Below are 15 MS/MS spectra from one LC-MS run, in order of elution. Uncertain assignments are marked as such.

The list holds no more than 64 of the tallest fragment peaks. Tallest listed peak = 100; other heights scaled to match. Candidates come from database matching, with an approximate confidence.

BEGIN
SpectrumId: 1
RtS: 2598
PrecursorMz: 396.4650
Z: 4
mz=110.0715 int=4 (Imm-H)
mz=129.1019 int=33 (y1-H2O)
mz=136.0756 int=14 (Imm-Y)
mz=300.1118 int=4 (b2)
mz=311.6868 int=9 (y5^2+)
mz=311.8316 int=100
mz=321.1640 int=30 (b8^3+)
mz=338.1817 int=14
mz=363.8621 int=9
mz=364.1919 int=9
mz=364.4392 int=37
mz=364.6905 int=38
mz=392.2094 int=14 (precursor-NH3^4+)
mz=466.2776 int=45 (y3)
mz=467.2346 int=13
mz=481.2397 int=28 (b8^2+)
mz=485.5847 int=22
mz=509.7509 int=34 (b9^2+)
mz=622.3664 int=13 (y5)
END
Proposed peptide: C[+39.9949]RLTGRPHGVYRK - outside chance; C[+39.9949]RITGRPHGVYRK - outside chance
Mass alone cannot separate the I and L versions.

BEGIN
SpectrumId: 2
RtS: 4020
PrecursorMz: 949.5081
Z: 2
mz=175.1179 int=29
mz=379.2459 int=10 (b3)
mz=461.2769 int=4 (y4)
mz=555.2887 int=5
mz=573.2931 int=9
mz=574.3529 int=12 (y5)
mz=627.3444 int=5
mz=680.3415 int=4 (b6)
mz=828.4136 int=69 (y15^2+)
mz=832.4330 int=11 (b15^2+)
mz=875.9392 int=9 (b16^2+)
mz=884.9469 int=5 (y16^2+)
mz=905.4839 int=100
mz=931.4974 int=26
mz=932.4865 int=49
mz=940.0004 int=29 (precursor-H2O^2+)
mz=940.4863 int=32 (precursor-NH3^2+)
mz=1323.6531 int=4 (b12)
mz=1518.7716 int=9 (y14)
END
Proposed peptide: KIHGEDAEKISDIQVSK as its M+1 isotope - secure

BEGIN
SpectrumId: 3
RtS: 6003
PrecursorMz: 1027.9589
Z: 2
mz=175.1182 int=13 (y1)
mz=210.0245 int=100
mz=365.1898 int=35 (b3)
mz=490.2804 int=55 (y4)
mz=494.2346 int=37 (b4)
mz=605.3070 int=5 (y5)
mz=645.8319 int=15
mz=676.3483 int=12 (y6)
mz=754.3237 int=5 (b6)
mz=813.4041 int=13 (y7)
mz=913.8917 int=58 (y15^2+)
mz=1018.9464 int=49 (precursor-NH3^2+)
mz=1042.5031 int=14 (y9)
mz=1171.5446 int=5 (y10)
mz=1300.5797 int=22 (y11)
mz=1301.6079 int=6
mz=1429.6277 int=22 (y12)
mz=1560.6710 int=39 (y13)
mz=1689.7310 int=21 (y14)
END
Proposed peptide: INHEMEEETQHADALMR as its M+1 isotope - secure

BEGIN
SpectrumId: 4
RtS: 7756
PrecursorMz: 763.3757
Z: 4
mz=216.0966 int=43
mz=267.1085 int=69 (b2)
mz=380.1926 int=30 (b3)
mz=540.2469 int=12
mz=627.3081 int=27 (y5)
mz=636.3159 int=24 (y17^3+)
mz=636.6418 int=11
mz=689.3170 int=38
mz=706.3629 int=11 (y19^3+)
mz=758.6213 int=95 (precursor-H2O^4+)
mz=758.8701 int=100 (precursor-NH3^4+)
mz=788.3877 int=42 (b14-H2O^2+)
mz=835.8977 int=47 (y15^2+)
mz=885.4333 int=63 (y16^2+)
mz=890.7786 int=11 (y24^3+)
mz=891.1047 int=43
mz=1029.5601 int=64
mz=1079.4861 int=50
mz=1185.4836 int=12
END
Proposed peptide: EHIHIDGMPLHVVDTAGLRDTDDHVEK as its M+1 isotope - probable

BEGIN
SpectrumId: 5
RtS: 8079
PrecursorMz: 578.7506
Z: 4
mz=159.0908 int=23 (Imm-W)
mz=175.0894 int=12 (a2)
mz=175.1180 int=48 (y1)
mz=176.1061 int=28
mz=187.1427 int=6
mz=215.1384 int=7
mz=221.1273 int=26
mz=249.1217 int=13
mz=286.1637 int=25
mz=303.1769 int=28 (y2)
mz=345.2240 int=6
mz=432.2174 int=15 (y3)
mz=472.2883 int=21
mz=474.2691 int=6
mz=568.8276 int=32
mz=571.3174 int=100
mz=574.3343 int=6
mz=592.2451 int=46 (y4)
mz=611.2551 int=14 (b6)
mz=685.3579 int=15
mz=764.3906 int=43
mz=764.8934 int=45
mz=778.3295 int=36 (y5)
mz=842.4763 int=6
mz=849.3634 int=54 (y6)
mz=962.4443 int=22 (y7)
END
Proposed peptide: AMEHAAEEEVDHLAWC[+57.0215]EQR as its M+1 isotope - probable

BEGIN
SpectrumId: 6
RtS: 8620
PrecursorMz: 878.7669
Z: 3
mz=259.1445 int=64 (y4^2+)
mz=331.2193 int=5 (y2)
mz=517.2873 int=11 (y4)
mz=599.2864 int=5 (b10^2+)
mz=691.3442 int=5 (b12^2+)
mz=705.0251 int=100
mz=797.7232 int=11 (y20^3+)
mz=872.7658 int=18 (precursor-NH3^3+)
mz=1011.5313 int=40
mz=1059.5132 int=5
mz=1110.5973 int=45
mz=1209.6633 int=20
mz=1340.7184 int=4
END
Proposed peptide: IEYDPNRTAHIALLC[+57.0215]YADGERR as its M+1 isotope - uncertain

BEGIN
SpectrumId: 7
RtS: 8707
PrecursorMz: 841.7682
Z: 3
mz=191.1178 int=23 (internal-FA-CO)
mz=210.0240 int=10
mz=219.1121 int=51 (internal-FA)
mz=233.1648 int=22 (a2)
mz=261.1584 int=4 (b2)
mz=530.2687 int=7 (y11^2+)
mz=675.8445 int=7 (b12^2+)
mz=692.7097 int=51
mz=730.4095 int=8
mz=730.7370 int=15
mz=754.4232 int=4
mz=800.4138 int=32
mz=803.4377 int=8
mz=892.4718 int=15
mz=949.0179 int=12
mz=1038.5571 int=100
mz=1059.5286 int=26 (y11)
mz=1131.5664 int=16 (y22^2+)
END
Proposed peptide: LFADDGVIRPEHLPEDTGLTGAAK as its M+1 isotope - uncertain

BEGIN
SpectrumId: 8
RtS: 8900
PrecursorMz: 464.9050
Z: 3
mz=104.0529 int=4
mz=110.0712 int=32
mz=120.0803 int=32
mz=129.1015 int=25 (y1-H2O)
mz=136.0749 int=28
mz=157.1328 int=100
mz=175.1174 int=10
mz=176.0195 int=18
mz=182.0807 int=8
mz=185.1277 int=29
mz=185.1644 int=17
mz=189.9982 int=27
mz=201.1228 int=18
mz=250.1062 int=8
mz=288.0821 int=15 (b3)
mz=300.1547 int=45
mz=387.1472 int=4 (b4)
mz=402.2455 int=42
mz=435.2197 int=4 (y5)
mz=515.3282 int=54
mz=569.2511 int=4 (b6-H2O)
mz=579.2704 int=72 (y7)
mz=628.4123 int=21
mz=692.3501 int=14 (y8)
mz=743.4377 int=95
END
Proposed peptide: DGDVISILGSSGSGK as its M+1 isotope - probable

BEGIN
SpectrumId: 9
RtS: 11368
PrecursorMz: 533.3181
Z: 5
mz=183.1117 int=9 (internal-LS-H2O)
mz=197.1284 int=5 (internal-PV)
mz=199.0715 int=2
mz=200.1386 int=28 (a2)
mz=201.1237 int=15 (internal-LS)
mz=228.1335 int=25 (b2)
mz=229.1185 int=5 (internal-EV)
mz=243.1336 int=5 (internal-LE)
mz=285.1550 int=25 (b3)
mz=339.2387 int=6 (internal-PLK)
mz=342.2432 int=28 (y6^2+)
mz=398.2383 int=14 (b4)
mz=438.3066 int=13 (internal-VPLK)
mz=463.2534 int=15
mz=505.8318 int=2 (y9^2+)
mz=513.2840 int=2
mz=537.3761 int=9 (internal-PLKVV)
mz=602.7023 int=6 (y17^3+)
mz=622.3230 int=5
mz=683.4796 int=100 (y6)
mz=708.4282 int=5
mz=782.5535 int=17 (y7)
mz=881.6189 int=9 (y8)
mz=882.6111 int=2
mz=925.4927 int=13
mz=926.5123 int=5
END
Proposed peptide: NLGLLSEQPVKTAEGLEVVPLKVVK as its M+2 isotope - probable

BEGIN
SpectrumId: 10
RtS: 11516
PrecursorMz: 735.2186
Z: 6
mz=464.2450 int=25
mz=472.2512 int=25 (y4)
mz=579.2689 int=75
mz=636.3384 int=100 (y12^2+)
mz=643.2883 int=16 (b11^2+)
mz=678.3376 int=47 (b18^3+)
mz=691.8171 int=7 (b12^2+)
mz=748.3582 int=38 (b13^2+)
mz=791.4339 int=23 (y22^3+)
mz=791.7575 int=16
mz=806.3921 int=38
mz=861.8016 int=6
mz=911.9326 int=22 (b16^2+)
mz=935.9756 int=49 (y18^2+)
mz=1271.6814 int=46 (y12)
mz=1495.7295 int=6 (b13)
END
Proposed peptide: NYAEHAKELDNPIPTEPLLFIKPGSC[+57.0215]VVPAEGGFKIPAER as its M+2 isotope - uncertain

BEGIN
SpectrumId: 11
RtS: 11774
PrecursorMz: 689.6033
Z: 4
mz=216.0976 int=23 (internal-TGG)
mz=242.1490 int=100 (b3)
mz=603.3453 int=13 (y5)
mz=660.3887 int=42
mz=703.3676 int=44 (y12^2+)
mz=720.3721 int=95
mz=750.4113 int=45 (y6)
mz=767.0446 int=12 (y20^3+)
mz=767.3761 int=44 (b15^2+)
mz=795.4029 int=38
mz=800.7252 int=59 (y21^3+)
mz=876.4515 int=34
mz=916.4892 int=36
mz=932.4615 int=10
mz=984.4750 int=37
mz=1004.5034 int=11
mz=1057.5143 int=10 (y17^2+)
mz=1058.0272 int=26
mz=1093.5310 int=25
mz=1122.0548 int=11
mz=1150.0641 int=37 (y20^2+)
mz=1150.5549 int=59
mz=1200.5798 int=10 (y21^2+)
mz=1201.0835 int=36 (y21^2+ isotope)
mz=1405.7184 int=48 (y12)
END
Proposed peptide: AIGLTGGAFYNHFPSKDDLFSEIVR as its M+1 isotope - uncertain; AIGLTGGAFYNHFPSKDDLFTEVVR as its M+1 isotope - outside chance; AIGLTGGAFYN[+0.9840]HFPSKDDLFTEVVR - outside chance

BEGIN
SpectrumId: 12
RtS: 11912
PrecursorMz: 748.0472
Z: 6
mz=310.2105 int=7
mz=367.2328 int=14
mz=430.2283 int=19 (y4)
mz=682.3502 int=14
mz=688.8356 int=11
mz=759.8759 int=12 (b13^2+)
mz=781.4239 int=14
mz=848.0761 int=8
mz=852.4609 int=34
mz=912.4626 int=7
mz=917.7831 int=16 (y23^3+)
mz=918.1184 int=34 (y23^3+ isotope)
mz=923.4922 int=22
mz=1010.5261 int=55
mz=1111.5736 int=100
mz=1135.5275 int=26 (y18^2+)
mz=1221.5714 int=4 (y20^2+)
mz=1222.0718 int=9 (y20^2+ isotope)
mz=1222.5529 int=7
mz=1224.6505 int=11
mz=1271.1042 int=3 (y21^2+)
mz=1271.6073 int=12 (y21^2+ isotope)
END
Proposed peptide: FINTMTQKPTVEQLVPLVATPDQDLKHHWDYLYEPDAK as its M+2 isotope - uncertain

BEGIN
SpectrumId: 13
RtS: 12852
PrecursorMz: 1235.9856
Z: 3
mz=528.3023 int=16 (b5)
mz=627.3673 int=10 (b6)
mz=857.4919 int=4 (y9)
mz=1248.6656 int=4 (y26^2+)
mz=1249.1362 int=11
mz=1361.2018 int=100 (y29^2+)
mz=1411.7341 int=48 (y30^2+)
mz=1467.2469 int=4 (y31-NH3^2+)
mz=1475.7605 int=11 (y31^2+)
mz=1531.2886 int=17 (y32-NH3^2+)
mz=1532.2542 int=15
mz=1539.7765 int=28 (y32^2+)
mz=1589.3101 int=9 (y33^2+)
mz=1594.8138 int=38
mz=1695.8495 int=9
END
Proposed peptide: TLIEAVQQTPGAGLTAAIDRPDSSLVGADAGELAALGR as its M+1 isotope - uncertain; TLIEAVQQTPGAGLTAAVDRPDSTLVGADAGELAALGR as its M+1 isotope - outside chance
More than one peptide fits the precursor and some of the fragments.

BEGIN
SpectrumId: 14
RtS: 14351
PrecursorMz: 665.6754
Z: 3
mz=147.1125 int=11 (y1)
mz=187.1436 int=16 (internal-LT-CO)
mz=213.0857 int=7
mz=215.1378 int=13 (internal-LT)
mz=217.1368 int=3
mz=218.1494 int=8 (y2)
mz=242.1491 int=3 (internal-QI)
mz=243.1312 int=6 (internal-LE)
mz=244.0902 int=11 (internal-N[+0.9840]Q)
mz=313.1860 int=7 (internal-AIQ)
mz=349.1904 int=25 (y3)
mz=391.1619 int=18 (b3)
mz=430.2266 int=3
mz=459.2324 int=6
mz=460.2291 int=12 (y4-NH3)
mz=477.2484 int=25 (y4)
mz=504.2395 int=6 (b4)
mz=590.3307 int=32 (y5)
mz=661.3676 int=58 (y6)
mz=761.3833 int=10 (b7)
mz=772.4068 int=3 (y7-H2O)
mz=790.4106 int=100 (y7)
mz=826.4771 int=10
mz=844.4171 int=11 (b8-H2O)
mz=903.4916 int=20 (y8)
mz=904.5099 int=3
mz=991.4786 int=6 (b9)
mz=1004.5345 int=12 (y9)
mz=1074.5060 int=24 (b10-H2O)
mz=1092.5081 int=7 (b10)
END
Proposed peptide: FN[+0.9840]QIGSLTETLEAIQMAK - favoured; FNQ[+0.9840]IGSLTETLEAIQMAK - outside chance
Same sequence; the site is what is uncertain.

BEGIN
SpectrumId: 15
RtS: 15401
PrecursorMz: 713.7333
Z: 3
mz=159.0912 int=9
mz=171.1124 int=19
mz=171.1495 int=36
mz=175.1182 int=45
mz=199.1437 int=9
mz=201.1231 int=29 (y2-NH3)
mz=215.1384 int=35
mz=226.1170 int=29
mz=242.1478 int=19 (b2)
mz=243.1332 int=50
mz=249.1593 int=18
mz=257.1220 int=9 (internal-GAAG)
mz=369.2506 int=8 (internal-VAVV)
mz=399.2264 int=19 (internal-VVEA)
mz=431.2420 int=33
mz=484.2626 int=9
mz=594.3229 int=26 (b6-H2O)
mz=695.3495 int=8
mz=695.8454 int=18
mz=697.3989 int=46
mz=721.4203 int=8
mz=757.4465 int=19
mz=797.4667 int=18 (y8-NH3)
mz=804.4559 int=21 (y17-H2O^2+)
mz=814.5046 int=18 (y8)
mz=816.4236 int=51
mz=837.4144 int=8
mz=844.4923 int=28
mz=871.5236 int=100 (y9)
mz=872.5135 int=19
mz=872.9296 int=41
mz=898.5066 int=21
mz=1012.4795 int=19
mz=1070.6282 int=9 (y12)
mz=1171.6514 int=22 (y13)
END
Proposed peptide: QIAEAVQQVTGAAGVAVVVEAK as its M+1 isotope - uncertain

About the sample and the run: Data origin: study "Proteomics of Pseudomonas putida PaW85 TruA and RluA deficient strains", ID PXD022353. In terms of species, the sample is from Pseudomonas putida KT2440. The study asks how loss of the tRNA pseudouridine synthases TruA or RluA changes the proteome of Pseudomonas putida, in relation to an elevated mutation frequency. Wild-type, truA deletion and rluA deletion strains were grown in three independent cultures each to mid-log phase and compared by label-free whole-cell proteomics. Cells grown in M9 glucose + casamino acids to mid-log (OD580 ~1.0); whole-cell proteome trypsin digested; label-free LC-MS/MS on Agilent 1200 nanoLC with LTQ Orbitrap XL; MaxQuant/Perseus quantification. Conditions of this sample: strain: PaW85 (KT2440 isogenic); material: whole cells; genotype: rluA deletion; medium: M9 glucose + casamino acids; time: mid-log phase. Digestion enzyme: trypsin. Acquisition instrument: LTQ Orbitrap XL.